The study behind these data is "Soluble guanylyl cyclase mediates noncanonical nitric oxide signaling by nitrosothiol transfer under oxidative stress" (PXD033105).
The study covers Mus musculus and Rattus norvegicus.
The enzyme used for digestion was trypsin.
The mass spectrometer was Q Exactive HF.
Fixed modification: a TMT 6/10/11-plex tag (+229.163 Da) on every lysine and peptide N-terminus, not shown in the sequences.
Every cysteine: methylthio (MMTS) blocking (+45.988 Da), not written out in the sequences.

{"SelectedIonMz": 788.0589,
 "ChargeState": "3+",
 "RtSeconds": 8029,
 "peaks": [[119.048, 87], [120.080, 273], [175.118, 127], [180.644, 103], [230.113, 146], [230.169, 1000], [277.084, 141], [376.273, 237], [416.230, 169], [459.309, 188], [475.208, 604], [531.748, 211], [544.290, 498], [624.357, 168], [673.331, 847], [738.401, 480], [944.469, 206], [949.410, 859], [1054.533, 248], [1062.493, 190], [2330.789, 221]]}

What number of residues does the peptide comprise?
It contains 17 residues.

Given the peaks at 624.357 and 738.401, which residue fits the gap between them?
The gap amounts to 114.044; the matching residue is asparagine (N) at residue mass 114.043.

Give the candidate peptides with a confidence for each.
GEAGEM[Oxidation]ELFVSTQNTM[Oxidation]K
Est. probability: 0.99
Other candidates: none in contention

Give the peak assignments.
120.08 Imm-F; 230.11 internal-TQ; 230.17 whole tag; 277.08 internal-EM[Oxidation]; 376.27 y1; 416.23 b2; 459.31 y2-64; 544.29 b4; 624.36 y3; 673.33 b5; 738.40 y4; 949.41 b7; 1054.53 y7; 1062.49 b8

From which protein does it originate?
Xanthine dehydrogenase/oxidase (Xdh, Q00519, Mus musculus), residues 758 to 774; it is shared, with other genes numbering 1.

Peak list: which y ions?
y1, y3, y4 and y7.

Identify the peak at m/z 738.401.
The peak at m/z 738.401 comes from y4, that is, the last 4 residues (NTMK), charge 1+.